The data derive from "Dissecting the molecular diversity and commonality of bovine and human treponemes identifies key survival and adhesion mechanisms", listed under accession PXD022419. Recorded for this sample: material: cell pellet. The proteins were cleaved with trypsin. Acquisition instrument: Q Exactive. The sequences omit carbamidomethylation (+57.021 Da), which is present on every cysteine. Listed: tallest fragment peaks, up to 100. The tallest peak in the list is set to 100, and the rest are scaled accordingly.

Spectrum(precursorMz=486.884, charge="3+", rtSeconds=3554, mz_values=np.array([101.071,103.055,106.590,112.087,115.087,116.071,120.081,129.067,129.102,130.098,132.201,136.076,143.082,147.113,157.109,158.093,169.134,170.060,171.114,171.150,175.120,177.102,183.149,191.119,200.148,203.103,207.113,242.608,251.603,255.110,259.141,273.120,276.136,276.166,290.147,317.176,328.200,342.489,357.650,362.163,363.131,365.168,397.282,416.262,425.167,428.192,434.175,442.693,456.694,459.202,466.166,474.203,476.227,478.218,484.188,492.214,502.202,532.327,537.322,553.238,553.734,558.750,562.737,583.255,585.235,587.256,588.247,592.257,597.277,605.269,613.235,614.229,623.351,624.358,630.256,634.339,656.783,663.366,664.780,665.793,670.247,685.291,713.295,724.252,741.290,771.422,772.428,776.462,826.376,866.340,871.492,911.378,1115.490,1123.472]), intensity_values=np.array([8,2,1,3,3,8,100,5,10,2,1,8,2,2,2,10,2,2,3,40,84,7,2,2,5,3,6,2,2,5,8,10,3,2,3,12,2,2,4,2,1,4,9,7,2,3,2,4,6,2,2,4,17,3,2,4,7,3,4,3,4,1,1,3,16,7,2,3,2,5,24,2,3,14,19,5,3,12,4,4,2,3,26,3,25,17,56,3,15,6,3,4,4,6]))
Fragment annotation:
175.120: y1 +R
290.147: y2 +D
476.227: y3 +W
605.269: y4 +E
592.257: y9++
665.793: y10++ +F
129.067: b2 +AG
276.136: b3 +F
613.235: b6 +AVE[Cation:Ca]
741.290: b7 +Q
157.109: y1-H2O
158.093: y1-NH3
273.120: y2-NH3
459.202: y3-NH3
587.256: y4-H2O
588.247: y4-NH3
583.255: y9-H2O++
656.783: y10-H2O++
101.071: a2
585.235: a6
713.295: a7
171.114: int(AV)
466.166: int(AVE[Cation:Ca]Q)
112.087: imm(R-NH3)
120.081: imm(F)
Sequences that fit:
1) AGFAVEQLEWDR with a calcium ion in place of two protons (+37.947 Da); the site is not settled: strong, 90%